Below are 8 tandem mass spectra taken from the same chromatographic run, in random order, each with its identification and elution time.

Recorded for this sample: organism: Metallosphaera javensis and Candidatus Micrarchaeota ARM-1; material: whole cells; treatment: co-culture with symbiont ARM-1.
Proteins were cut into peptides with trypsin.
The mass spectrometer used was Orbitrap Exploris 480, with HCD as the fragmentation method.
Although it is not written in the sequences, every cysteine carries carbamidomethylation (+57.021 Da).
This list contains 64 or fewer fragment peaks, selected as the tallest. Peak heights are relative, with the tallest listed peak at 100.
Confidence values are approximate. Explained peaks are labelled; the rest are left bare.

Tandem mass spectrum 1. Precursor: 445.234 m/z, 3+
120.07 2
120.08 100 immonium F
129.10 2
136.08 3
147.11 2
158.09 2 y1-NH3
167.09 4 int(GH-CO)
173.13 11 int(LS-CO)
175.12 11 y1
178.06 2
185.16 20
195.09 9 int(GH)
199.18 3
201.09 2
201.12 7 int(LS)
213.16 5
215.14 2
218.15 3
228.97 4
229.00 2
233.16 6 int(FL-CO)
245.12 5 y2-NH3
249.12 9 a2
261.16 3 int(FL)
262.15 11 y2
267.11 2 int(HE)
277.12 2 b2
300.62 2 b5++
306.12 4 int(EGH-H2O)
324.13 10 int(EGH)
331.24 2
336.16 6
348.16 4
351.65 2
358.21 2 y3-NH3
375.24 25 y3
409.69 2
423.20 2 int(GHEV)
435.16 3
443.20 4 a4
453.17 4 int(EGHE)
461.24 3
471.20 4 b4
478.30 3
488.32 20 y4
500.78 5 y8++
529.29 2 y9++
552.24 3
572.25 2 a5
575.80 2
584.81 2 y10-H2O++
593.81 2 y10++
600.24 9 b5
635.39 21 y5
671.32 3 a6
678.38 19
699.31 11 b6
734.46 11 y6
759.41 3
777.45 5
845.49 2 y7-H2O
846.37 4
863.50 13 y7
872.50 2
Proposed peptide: FEGHEVFLLSR (high, 99%)
RT (min): 43.6

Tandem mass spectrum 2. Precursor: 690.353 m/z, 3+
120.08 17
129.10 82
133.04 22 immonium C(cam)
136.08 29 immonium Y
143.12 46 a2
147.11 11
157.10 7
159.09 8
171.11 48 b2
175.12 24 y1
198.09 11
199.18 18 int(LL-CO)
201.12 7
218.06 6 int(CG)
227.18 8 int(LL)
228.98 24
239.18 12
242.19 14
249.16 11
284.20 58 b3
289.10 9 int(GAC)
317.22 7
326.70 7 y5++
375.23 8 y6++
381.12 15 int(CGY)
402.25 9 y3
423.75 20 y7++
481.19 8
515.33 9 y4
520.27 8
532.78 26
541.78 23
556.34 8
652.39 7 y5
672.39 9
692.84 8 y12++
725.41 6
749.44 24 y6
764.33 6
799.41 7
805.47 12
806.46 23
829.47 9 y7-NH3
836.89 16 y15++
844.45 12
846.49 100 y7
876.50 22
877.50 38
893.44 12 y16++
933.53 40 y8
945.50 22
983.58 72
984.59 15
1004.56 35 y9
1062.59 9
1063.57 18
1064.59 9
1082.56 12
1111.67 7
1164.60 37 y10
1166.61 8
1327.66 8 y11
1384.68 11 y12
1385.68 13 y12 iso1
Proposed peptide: GLLLGACGYCASPPHLNIR (high, 99%)
RT (min): 54.3

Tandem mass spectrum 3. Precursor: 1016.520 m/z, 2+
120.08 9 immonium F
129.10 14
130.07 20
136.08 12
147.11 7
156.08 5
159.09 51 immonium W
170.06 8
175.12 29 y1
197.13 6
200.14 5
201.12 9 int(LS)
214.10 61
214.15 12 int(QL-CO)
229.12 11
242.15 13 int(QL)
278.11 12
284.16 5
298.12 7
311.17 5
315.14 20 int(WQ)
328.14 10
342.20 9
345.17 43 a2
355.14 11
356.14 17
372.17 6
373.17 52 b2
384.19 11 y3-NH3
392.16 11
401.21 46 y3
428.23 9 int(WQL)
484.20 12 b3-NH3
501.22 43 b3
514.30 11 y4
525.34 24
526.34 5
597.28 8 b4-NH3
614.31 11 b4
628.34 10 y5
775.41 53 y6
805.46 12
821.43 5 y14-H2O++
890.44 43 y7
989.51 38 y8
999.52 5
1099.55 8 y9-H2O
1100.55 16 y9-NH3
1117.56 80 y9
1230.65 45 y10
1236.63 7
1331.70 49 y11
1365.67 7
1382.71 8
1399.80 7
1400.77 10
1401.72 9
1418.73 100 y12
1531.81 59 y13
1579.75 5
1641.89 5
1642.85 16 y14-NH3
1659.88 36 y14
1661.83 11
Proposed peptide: WWQLSTIQVDFNLPER (high, 99%)
RT (min): 75.7

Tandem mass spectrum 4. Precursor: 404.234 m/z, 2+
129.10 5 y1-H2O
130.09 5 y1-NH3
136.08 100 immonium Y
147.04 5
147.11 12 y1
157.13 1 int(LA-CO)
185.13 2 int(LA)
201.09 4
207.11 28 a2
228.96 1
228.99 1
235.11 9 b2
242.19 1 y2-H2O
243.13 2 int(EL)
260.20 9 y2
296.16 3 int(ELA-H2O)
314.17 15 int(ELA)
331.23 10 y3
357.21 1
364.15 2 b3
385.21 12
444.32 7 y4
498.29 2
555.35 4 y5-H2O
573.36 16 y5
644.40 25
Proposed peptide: AYELALK (high, 98%)
RT (min): 30.0

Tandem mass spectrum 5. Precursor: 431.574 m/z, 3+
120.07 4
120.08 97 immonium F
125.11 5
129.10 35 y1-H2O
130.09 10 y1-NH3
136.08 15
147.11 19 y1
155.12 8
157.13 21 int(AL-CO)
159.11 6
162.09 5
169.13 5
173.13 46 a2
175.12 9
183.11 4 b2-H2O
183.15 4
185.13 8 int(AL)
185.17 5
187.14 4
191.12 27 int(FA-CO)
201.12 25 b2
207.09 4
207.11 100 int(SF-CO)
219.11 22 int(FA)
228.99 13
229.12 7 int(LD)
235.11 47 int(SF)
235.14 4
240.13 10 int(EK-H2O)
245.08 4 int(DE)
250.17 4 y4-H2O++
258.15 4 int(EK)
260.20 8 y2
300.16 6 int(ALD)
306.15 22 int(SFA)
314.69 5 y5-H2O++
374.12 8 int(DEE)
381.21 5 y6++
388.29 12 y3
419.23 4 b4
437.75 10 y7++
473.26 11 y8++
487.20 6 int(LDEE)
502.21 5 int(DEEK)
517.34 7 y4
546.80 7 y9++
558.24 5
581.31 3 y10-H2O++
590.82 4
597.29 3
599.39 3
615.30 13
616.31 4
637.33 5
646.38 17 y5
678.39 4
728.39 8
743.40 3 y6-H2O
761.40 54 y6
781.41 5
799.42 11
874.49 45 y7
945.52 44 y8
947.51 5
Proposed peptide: LSFALDEEKIK (high, 99%)
RT (min): 41.5

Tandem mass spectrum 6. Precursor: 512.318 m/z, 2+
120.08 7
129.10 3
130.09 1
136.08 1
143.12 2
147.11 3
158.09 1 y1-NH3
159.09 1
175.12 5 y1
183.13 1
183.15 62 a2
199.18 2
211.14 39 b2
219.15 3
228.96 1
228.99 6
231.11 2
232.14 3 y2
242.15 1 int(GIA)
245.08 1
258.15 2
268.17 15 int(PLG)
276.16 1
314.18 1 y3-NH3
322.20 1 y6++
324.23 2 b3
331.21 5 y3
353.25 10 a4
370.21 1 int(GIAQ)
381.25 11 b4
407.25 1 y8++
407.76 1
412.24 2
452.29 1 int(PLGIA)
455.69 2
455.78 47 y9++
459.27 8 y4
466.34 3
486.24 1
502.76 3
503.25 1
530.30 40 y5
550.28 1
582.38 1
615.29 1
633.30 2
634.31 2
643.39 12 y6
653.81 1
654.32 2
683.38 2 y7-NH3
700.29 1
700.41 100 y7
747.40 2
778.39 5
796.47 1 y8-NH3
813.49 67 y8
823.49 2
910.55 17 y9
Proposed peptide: LPLGIAQVGR (high, 99%)
RT (min): 45.6

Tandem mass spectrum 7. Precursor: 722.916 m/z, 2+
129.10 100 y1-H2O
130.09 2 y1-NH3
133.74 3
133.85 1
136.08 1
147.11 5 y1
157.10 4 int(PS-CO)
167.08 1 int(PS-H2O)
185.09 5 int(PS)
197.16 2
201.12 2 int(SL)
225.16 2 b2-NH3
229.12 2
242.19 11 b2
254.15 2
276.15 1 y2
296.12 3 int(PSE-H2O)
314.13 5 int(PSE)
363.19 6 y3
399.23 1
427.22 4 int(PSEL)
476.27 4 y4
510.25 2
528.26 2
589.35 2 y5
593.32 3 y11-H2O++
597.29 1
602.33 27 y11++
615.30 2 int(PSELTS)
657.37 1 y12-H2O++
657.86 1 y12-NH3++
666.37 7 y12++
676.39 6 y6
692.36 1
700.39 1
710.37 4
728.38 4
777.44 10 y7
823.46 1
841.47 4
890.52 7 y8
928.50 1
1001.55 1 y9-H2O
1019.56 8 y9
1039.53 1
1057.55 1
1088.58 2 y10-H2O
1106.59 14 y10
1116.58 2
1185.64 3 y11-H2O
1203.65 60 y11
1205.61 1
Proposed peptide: LKPSELTSLISEK (high, 99%)
RT (min): 47.7

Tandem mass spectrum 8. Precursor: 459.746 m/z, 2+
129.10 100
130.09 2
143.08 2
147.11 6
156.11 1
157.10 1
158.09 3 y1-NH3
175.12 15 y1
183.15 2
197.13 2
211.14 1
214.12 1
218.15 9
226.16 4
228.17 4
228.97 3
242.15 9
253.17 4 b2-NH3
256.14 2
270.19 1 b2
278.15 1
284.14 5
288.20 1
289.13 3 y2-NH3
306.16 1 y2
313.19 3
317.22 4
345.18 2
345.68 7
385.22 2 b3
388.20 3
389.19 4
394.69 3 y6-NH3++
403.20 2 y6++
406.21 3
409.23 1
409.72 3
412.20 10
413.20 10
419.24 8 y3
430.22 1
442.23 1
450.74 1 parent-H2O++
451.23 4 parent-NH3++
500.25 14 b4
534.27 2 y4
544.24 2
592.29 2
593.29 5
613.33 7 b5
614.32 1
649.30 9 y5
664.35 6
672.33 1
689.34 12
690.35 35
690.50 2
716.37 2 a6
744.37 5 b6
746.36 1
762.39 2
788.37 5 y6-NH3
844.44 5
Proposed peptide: LRDDIMR (high, 99%)
RT (min): 22.5